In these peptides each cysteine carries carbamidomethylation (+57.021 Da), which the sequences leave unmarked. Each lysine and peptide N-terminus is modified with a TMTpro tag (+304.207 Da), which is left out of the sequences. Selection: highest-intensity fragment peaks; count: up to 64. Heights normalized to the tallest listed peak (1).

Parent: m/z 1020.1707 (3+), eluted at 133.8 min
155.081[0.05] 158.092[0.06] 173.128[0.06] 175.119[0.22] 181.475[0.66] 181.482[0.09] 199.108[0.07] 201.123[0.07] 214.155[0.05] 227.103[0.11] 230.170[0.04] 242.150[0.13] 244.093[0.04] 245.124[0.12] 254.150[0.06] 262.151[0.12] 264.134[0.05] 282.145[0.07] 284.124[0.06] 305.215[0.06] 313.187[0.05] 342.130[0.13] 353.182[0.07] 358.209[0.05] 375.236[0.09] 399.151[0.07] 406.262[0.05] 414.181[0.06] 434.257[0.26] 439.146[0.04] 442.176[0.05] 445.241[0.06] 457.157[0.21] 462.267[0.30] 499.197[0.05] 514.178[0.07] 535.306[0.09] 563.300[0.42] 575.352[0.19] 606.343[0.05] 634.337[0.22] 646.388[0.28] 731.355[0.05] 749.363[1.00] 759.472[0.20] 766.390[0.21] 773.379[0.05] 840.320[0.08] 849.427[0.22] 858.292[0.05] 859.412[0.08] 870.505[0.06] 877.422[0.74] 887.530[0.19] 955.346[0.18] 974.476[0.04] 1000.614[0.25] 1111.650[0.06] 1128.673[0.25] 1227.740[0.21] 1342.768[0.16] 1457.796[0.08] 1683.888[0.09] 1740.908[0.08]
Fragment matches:
y1 +R: 175.119
y2 +S: 262.151
y3 +L: 375.236
y4 +S: 462.267
y5 +L: 575.352
y6 +A: 646.388
y7 +L: 759.472
y8 +Q: 887.530
y9 +L: 1000.614
y10 +Q: 1128.673
y11 +V: 1227.740
y12 +D: 1342.768
y13 +D: 1457.796
y15 +PE: 1683.888
y16 +G: 1740.908
b1 +E: 434.257
b2 +E: 563.300
b3 +A: 634.337
b4 +D: 749.363
b5 +Q: 877.422
b6 +P: 974.476
y1-NH3: 158.092
y2-NH3: 245.124
y3-NH3: 358.209
y4-NH3: 445.241
y8-NH3: 870.505
y10-NH3: 1111.650
b4-H2O: 731.355
b5-H2O: 859.412
a1: 406.262
a2: 535.306
a3: 606.343
a5: 849.427
internal GP: 155.081
internal LS-CO: 173.128
internal PE-CO: 199.108
internal LS: 201.123
internal QL-CO: 214.155
internal PE: 227.103
internal QL: 242.150
internal DQ: 244.093
internal PPS-H2O: 264.134
internal PPS: 282.145
internal GPE: 284.124
internal QLA: 313.187
internal PED: 342.130
internal GPED: 399.151
internal PPSC: 442.176
internal PEDD: 457.157
internal PPSCG: 499.197
cleaved tag: 305.215
Rank 1: EEADQPPSCGPEDDVQLQLALSLSR
Conf.: 0.99
Formula: C122[13C]7H209N33[15N]2O48S
Calculated mass: 3057.4885 Da
Error: +0.6 ppm
Cleavages seen: 21 of 24
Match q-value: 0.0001
Species: Mus musculus

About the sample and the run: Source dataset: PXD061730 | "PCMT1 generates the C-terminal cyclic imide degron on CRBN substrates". Species listed for the study: Homo sapiens and Mus musculus. Sample details: run type: fraction series; material: hippocampus; tmt channels: wild type and Crbn knockout mice (4 each); fraction: 14. The peptides result from digestion with trypsin. The spectra come from Orbitrap Eclipse, and fragmentation was by HCD.